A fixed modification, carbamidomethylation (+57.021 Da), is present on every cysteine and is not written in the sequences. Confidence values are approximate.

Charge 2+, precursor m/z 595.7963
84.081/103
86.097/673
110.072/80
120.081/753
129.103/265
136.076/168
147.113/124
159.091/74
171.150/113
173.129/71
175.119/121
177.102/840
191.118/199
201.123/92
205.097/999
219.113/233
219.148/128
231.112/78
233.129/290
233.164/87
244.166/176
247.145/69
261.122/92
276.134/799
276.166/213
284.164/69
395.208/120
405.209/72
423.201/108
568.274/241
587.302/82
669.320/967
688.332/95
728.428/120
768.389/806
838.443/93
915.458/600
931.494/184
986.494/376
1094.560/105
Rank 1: GFAFVTYETR (very high, 99%)
PTMs: none
Formula: C56H79N13O16
Monoisotopic mass: 1189.5768 Da
Backbone bonds with an ion: 8 of 9
From protein: Eukaryotic translation initiation factor 3 subunit G (WBGene00114778, A0A2A6CJ24)
Order taken from the database: G1-F2
Fragment matches:
  175.119 y1
  276.166 y2
  405.209 y3
  568.274 y4
  669.320 y5
  768.389 y6
  915.458 y7
  986.494 y8
  205.097 b2
  276.134 b3
  423.201 b4
  177.102 a2
  395.208 a4
  173.129 int(VT-CO)
  191.118 int(FA-CO)
  201.123 int(VT)
  219.113 int(FA)
  219.148 int(FV-CO)
  247.145 int(FV)
  120.081 imm(F)
  136.076 imm(Y)

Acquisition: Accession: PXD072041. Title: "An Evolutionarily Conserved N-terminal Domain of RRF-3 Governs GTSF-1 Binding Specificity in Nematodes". The study covers Caenorhabditis briggsae and Pristionchus pacificus. The study tests whether the nematode GTSF-1 binds the RNA-dependent RNA polymerase RRF-3, rather than PIWI, across nematode species, and maps the binding domain. Immunoprecipitation with mass spectrometry of GTSF-1 from gravid adult lysates of C. briggsae and P. pacificus was compared with rabbit IgG control pull-downs or gtsf-1 deletion animals, with 4 biological replicates. Protease: trypsin. Instrument: Q Exactive Plus, HCD.